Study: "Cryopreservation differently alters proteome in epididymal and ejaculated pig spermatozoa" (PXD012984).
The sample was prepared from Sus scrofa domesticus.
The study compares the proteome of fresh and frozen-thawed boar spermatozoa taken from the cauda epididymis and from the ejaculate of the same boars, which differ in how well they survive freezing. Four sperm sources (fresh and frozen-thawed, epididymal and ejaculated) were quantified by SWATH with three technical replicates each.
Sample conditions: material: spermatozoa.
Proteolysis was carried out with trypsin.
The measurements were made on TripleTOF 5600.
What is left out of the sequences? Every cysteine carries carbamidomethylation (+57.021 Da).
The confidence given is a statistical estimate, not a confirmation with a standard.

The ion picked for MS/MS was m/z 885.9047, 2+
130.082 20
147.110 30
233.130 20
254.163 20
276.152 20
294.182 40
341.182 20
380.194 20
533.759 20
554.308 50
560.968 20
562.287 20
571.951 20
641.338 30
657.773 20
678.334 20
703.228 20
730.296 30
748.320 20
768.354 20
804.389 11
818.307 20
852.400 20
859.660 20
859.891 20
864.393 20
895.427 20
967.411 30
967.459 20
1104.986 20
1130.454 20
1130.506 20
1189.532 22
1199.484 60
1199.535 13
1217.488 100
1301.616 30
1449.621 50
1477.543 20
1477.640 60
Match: (pyro)-QSPSSPERDYSPYFK [confident, 99%]
Chemical formula: C80H111N19O27
Calculated mass: 1769.7897 Da
Mass error: +2.9 ppm
Matched intensity: 56%
Cleavages seen: 8 of 14
Observed mass: 1769.795 Da
Order not fixed by the main ion series: Q1-S5, P6-R8
Fragment matches:
m/z 147.110: y1
m/z 294.182: y2
m/z 554.308: y4
m/z 641.338: y5
m/z 804.389: y6
m/z 1301.616: y10
m/z 852.400: b8
m/z 967.411: b9
m/z 1130.454: b10
m/z 1217.488: b11
m/z 657.773: b12²⁺
m/z 1477.640: b13
m/z 1199.484: b11-H2O
m/z 730.296: b13-H2O²⁺
m/z 1449.621: a13
m/z 748.320: internal PERDYS